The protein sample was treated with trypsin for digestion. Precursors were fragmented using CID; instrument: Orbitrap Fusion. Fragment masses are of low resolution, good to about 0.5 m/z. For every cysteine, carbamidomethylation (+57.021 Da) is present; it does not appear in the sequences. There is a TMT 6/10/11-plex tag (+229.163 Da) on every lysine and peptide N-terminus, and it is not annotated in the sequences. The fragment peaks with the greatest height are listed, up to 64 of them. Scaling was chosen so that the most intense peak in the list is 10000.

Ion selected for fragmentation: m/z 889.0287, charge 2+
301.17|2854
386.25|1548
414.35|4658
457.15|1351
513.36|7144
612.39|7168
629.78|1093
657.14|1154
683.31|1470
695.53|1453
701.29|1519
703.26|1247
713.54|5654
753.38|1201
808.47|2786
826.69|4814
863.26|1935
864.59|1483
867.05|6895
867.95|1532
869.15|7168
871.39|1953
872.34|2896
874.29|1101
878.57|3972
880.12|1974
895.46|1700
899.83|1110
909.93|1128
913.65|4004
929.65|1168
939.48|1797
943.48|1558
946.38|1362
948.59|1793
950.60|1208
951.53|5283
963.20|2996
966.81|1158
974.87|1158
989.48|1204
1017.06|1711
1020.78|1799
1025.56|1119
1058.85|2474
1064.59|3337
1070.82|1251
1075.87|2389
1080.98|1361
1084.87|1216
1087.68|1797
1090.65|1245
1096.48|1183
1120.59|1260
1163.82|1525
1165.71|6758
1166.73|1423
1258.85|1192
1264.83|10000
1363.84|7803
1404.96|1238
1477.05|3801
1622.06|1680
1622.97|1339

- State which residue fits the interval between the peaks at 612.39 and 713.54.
  Observed 101.15, residue mass 101.05, matched to threonine (T).

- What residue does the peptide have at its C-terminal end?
  R (arginine).

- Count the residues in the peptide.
  Residue count: 14.

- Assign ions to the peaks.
  301.17: b1 | 386.25: a2 | 414.35: b2 | 513.36: b3 | 612.39: b4 | 695.53: b5-H2O | 713.54: b5 | 826.69: b6 | 864.59: y7 | 880.12: precursor-H2O 2+ | 913.65: b7 | 951.53: y8 | 1064.59: y9 | 1163.82: b9 | 1165.71: y10 | 1166.73: y10 iso1 | 1258.85: b10-H2O | 1264.83: y11 | 1363.84: y12 | 1404.96: b11 | 1477.05: y13

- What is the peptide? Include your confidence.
  AIVVTLSYSLQTPR
Assignment confidence: confident, 99%
Alternative assignments: nothing close

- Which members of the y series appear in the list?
  y7, y8, y9, y10, y11, y12 and y13.

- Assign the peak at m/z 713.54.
  For m/z 713.54, the assignment is b5: the first 5 residues (AIVVT), charge 1+.